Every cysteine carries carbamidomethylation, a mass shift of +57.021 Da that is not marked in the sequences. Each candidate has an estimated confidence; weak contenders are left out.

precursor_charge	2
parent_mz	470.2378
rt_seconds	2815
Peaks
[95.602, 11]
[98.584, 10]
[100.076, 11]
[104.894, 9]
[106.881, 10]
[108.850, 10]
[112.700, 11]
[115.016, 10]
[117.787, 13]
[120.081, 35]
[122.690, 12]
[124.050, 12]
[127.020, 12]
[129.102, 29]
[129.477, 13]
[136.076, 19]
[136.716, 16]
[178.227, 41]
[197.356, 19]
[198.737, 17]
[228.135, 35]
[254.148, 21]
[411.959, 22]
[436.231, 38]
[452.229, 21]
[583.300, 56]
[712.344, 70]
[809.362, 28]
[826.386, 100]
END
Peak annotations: 120.081 is F immonium, 228.135 is b2, 436.231 is y3, 583.300 is y4, 712.344 is y5, 809.362 is y6-NH3, 826.386 is y6
Call: INEFFNR
Conf.: secure
Theoretical neutral mass: 938.4610 Da | Mass error: +0.0 ppm | Cleavages seen: 4 of 6 | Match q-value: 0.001 | Protein: Dynamin N-terminal domain-containing protein (PBANKA_1215900, A0A509AU07) | Residues: 587-593 | Organism: Plasmodium berghei | Measured neutral mass: 938.461 Da

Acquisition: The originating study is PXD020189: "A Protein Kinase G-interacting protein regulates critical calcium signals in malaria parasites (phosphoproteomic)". Material from Plasmodium berghei ANKA was analysed. Experimental condition: strain: ANKA. Digest: trypsin. The mass spectrometer was Orbitrap Fusion Lumos.